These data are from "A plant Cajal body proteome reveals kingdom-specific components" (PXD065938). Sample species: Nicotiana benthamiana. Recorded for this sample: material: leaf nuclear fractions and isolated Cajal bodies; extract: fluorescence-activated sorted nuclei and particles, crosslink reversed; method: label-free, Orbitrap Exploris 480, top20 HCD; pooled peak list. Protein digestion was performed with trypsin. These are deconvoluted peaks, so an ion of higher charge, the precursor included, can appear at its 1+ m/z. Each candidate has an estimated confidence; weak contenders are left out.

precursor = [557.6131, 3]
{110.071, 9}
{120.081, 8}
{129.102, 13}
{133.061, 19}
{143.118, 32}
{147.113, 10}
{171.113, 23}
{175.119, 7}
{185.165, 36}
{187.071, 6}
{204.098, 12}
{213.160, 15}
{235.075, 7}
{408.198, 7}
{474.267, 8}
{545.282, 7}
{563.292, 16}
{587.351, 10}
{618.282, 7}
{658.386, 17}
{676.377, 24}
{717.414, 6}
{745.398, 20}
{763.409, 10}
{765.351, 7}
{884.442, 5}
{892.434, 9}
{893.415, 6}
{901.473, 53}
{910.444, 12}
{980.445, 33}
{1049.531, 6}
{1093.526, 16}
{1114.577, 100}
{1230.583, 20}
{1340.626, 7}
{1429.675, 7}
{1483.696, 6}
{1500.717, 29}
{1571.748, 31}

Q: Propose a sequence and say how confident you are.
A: VAAAQHISQFNEEAR
Confidence: 0.99
Could also be: none in contention

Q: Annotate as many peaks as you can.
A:
  980.445 y8
  143.118 a2
  1571.748 y14
  1500.717 y13
  171.113 b2
  1230.583 y10
  1093.526 y9
  110.071 H immonium
  120.081 F immonium
  1429.675 y12
  618.282 y5
  408.198 AAQH internal
  1340.626 y11-H2O
  175.119 y1
  765.351 y6
  1483.696 y13-NH3
  893.415 y7

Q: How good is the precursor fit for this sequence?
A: From the calculated m/z, 557.6130, an error of +0.1 ppm follows.

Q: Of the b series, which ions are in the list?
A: b2.

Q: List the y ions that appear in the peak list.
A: y1, y5, y6, y7, y8, y9, y10, y12, y13 and y14.